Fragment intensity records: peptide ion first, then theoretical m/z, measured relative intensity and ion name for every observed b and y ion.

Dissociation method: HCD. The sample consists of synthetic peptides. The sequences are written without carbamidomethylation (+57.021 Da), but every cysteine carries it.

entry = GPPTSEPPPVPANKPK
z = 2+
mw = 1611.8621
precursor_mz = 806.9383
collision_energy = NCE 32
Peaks
(147.113, 0.02)[y1] (155.081, 0.12)[b2] (244.166, 0.08)[y2] (252.134, 0.06)[b3] (353.182, 0.05)[b4] (440.214, 0.02)[b5] (474.287, 0.06)[y9++] (522.814, 0.11)[y10++]
(569.257, 0.17)[b6] (654.393, 0.22)[y6] (666.309, 0.02)[b7] (778.428, 0.04)[y15++] (850.515, 0.10)[y8] (947.567, 0.21)[y9] (959.483, 0.03)[b10] (1044.620, 1.00)[y10]
(1173.663, 0.04)[y11] (1260.695, 0.06)[y12] (1361.742, 0.04)[y13] (1369.711, 0.02)[b14] (1458.795, 0.15)[y14]

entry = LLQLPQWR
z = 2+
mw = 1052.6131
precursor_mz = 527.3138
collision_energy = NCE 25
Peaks
(175.119, 0.03)[y1] (227.175, 0.29)[b2] (293.658, 0.12)[y4++] (355.234, 0.54)[b3] (361.198, 0.04)[y2] (414.230, 0.19)[y6++] (468.318, 0.11)[b4] (470.772, 0.09)[y7++]
(489.257, 0.02)[y3] (586.310, 1.00)[y4] (699.394, 0.43)[y5] (827.452, 0.62)[y6] (940.536, 0.03)[y7]

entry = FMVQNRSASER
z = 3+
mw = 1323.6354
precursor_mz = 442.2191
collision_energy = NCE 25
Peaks
(175.119, 0.02)[y1] (279.116, 0.07)[b2] (410.207, 0.04)[y7++] (474.236, 0.18)[y8++] (523.771, 1.00)[y9++] (589.291, 0.36)[y10++]

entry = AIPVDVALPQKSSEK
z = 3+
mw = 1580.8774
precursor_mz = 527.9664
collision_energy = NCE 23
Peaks
(185.128, 0.12)[b2] (601.325, 0.10)[y11++] (650.859, 0.04)[y12++] (699.385, 1.00)[y13++] (803.426, 0.02)[y7]

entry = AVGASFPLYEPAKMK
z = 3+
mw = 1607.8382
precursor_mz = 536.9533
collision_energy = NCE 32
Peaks
(147.113, 0.08)[y1] (171.113, 0.36)[b2] (228.134, 0.13)[b3] (278.153, 0.09)[y2] (287.673, 0.03)[y5++] (406.248, 0.04)[y3] (477.285, 0.02)[y4] (490.268, 0.01)[y8++]
(533.272, 0.03)[b6] (538.794, 0.89)[y9++] (574.338, 0.56)[y5] (612.328, 0.19)[y10++] (655.844, 0.05)[y11++] (691.363, 0.01)[y12++] (703.381, 0.17)[y6] (719.874, 0.24)[y13++]
(866.444, 0.41)[y7] (979.528, 0.17)[y8] (1076.581, 1.00)[y9] (1223.649, 0.04)[y10]

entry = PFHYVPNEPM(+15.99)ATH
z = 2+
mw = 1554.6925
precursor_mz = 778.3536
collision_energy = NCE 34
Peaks
(156.077, 0.53)[y1] (245.128, 0.04)[b2] (257.124, 0.16)[y2] (328.162, 0.09)[y3] (382.187, 1.00)[b3] (456.698, 0.01)[y8++] (475.197, 0.02)[y4] (492.732, 0.02)[b8++]
(545.251, 0.38)[b4] (572.250, 0.34)[y5] (644.319, 0.23)[b5] (701.292, 0.03)[y6] (815.335, 0.02)[y7] (855.415, 0.02)[b7] (912.388, 0.38)[y8] (984.457, 0.06)[b8]
(1011.456, 0.09)[y9] (1174.520, 0.05)[y10] (1311.579, 0.01)[y11]

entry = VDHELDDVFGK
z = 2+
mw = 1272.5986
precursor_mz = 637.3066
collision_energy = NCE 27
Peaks
(147.113, 0.07)[y1] (204.134, 0.24)[y2] (215.103, 0.03)[b2] (351.203, 0.17)[y3] (352.162, 0.17)[b3] (450.271, 0.13)[y4] (481.204, 0.15)[b4] (530.259, 1.00)[y9++]
(565.298, 0.06)[y5] (587.772, 0.33)[y10++] (594.288, 0.06)[b5] (680.325, 0.10)[y6] (709.315, 0.08)[b6] (793.409, 0.21)[y7] (824.342, 0.15)[b7] (922.452, 0.24)[y8]
(923.411, 0.21)[b8] (1059.510, 0.05)[y9] (1070.479, 0.11)[b9] (1127.500, 0.04)[b10] (1174.537, 0.02)[y10]

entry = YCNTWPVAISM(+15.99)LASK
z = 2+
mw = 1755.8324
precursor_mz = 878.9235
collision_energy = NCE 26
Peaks
(234.145, 0.03)[y2] (305.182, 0.02)[y3] (324.101, 0.14)[b2] (438.144, 0.05)[b3] (539.192, 0.15)[b4] (609.831, 0.01)[y11++] (652.333, 0.10)[y6] (725.271, 0.14)[b5]
(765.417, 0.05)[y7] (836.455, 0.08)[y8] (921.392, 0.01)[b7] (935.523, 0.03)[y9] (1032.576, 1.00)[y10] (1105.514, 0.01)[b9] (1218.655, 0.14)[y11] (1319.703, 0.04)[y12]
(1433.746, 0.06)[y13]

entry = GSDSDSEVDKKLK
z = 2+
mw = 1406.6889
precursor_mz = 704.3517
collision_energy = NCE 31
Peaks
(147.113, 0.86)[y1] (260.197, 0.42)[y2] (347.120, 0.73)[b4] (388.292, 0.48)[y3] (462.147, 0.44)[b5] (516.387, 0.70)[y4] (531.295, 0.41)[y9++] (574.812, 0.89)[y10++]
(631.299, 1.00)[b12++] (631.414, 0.73)[y5] (632.325, 0.86)[y11++] (730.482, 0.41)[y6] (946.557, 0.86)[y8] (1061.584, 0.62)[y9]